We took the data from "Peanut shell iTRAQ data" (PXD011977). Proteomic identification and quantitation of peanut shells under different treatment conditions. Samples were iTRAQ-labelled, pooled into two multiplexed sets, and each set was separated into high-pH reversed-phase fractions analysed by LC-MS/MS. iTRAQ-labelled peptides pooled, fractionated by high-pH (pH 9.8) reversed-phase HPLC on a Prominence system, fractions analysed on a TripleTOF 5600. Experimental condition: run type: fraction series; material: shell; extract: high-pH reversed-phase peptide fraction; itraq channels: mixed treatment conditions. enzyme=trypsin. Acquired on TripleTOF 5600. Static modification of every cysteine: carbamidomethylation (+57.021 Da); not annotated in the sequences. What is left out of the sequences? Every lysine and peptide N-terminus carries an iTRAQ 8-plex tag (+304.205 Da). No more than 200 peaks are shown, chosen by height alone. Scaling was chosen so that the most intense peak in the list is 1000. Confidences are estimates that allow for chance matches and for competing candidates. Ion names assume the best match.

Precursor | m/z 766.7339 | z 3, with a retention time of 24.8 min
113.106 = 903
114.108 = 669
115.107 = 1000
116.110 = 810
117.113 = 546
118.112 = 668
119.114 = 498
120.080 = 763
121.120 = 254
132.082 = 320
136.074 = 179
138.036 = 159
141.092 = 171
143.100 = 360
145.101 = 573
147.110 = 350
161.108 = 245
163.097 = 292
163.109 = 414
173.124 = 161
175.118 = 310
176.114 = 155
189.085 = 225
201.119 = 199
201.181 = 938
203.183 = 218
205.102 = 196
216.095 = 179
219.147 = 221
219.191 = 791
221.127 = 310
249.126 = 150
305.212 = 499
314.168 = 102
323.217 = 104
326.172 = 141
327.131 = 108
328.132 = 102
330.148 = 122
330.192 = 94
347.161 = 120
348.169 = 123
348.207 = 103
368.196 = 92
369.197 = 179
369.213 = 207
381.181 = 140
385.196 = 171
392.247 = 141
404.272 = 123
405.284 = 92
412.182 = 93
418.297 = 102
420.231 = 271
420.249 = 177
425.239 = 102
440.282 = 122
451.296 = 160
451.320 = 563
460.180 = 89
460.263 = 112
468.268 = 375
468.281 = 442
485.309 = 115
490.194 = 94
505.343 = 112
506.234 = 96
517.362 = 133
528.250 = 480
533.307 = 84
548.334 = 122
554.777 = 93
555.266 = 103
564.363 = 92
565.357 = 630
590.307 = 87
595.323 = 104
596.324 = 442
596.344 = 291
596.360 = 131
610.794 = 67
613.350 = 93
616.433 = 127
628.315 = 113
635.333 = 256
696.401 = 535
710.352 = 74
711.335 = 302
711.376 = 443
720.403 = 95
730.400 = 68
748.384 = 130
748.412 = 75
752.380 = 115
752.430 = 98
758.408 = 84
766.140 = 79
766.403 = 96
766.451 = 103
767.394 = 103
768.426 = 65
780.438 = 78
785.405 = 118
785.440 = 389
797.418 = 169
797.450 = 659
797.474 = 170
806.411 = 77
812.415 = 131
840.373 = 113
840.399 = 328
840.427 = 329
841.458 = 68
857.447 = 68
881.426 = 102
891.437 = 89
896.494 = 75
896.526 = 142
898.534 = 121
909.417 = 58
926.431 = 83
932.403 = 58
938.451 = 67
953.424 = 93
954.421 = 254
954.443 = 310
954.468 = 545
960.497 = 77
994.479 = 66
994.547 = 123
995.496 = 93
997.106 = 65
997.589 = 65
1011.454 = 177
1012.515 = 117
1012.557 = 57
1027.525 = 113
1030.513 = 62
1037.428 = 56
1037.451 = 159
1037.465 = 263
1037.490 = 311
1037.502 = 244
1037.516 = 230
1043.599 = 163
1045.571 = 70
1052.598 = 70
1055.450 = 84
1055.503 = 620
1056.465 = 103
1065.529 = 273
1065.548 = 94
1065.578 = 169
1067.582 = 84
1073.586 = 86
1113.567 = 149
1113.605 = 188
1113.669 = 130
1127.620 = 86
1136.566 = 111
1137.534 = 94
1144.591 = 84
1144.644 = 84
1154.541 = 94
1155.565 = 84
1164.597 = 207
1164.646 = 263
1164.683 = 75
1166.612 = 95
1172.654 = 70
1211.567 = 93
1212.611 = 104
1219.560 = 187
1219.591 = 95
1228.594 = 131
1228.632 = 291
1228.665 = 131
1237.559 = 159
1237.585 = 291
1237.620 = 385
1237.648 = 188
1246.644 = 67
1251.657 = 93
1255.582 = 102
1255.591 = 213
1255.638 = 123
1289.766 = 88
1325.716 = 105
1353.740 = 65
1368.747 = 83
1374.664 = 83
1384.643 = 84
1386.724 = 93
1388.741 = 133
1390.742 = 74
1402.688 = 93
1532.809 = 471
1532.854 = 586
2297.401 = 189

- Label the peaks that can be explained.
  * 451.320 = y1
* 565.357 = y2
* 696.401 = y3
* 797.450 = y4
* 896.526 = y5
* 1043.599 = y6
* 1144.644 = y7
* 468.281 = b1
* 596.344 = b2
* 711.376 = b3
* 840.399 = b4
* 954.443 = b5
* 1055.503 = b6
* 1255.591 = b8
* 1402.688 = b9
* 548.334 = y2-NH3
* 780.438 = y4-NH3
* 1127.620 = y7-NH3
* 613.350 = y8-H2O++
* 785.405 = y11-H2O++
* 1037.490 = b6-H2O
* 1136.566 = b7-H2O
* 1137.534 = b7-NH3
* 1237.585 = b8-H2O
* 440.282 = a1
* 812.415 = a4
* 136.074 = immonium Y
* 305.212 = tag ion
* 113.106 = tag reporter
* 114.108 = tag reporter
* 115.107 = tag reporter
* 116.110 = tag reporter
* 117.113 = tag reporter
* 118.112 = tag reporter
* 119.114 = tag reporter
* 121.120 = tag reporter

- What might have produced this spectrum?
  YQDENTVTFVTMNK
Match confidence: almost certain, 99%

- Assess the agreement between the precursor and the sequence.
  m/z calculated: 766.7347. Resulting error: -1.1 ppm.

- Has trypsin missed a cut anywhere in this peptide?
  No missed sites.

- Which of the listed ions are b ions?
  b1, b2, b3, b4, b5, b6, b8 and b9.

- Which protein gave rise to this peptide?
  Elongation factor 1-gamma (Ahy_B08g089274, A0A444XX41), residues 339 to 352.